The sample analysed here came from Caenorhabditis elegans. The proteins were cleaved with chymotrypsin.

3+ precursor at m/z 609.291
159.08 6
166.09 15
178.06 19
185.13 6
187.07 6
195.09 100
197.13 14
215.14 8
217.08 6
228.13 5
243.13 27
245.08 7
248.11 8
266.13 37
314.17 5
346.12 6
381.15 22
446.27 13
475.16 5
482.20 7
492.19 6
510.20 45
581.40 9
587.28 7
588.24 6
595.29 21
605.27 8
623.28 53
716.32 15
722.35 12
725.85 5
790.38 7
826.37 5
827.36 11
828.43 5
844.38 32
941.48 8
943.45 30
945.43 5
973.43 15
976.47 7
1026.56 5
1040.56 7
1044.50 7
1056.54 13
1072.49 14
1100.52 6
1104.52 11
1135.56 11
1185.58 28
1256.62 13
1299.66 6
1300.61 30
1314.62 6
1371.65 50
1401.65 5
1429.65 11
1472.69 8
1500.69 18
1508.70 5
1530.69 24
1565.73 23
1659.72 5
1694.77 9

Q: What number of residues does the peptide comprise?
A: It contains 16 residues.

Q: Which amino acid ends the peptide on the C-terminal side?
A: Leucine or isoleucine, written L/I.

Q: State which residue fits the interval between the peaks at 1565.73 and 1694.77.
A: Difference 129.04, in line with glutamate (E) (residue mass 129.04).

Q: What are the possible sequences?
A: GHADEIVQERISDDEL (0.99)

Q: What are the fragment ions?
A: y9 1104.52, b2 195.09, b3 266.13, b4 381.15, b5 510.20, b6 623.28, b7 722.35, b10 1135.56, b13^2 725.85, b14 1565.73, b15 1694.77, y2-H2O 243.13, y10-H2O 1185.58, y11-NH3 1299.66, b3-H2O 248.11, b5-H2O 492.19, b6-H2O 605.27, a5 482.20, a6 595.29, int(AD-CO) 159.08, int(AD) 187.07, int(DE-CO) 217.08, int(VQ) 228.13, int(DE) 245.08

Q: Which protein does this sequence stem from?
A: T-complex protein 1 subunit alpha (cct-1, P41988), residues 349 to 364.

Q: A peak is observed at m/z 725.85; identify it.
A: m/z 725.85 is due to b13^2, that is, the first 13 residues (GHADEIVQERISD), charge 2+.

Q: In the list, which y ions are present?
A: y9.

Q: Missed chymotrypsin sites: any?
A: Missed sites: 0.